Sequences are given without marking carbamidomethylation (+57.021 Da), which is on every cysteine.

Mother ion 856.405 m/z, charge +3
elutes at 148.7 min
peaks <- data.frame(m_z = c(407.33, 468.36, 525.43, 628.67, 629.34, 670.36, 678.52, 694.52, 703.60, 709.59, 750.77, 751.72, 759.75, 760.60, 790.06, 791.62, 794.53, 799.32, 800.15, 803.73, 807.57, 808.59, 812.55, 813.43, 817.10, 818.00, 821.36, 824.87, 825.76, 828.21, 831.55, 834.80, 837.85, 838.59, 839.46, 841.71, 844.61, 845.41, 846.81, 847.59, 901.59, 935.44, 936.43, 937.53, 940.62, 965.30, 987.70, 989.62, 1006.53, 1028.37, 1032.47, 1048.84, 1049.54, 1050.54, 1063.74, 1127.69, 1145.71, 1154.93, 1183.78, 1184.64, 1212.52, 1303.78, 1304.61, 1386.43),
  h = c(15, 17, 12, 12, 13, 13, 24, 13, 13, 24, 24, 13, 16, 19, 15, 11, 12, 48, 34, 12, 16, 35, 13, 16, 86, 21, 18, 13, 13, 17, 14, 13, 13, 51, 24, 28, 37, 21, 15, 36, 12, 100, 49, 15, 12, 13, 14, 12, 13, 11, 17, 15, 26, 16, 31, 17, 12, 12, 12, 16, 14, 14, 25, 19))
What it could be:
1. LSLQDFTQHADVYNPESDGGVFK	fairly confident, 90%
Calculated monoisotopic mass: 2566.1976 Da | Bonds covered: 7 of 22 | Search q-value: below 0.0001
Assignments: y8 (838.59), y9 (935.44), y9 2+ (468.36), y10 (1049.54), y10 2+ (525.43), y11 (1212.52), y19 2+ (1063.74), y20 2+ (1127.69), y21 3+ (790.06), b12 2+ (678.52), b14 2+ (817.10), y7 or y19 3+ (709.59), y8 iso1 (839.46), y9 iso1 (936.43), y10 iso1 (1050.54)

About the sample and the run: The sample was sourced from Magallana gigas. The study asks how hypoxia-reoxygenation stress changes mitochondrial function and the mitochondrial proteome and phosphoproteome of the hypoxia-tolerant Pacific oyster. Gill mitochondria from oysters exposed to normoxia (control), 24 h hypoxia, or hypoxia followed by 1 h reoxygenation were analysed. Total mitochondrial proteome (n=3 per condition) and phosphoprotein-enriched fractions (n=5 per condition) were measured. Conditions of this sample: material: gill mitochondria; extract: phosphoprotein-enriched mitochondrial proteins. Proteins were subjected to digestion with trypsin. Fragmentation method: CID. Fragment m/z values are accurate only to about 0.5.